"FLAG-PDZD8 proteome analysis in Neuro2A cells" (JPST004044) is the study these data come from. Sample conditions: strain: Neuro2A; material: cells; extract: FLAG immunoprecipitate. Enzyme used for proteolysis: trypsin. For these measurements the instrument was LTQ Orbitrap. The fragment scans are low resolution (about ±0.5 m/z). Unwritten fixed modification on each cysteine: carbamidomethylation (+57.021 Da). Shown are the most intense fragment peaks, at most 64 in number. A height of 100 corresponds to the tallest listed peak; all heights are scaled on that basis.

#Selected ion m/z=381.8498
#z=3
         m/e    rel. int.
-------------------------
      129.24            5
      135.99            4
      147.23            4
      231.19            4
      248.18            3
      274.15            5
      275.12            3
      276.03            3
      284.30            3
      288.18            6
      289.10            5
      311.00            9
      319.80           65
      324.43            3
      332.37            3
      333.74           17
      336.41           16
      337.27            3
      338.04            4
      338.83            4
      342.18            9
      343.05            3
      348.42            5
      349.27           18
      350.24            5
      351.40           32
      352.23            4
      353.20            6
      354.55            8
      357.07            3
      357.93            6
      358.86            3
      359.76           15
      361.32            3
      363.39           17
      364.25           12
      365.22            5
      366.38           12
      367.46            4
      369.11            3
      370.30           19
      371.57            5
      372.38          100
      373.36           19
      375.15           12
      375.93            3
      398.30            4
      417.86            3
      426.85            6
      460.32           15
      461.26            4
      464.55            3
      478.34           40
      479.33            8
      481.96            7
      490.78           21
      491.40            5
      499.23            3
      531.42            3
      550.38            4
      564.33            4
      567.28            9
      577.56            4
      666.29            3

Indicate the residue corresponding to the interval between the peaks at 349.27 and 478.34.
Taking the difference yields 129.07, in agreement with glutamate (E), residue mass 129.04.

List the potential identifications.
YKDCVETTK
Confidence: almost certain

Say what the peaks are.
y1 147.23
y2 248.18
y3 349.27
y4 478.34
b4 567.28
b5 666.29
b5^2 333.74
y4-H2O 460.32
y3 isotope 350.24
y4-H2O isotope 461.26
y4 isotope 479.33

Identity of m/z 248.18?
The ion y2 accounts for m/z 248.18: the last 2 residues (TK), charge 1+.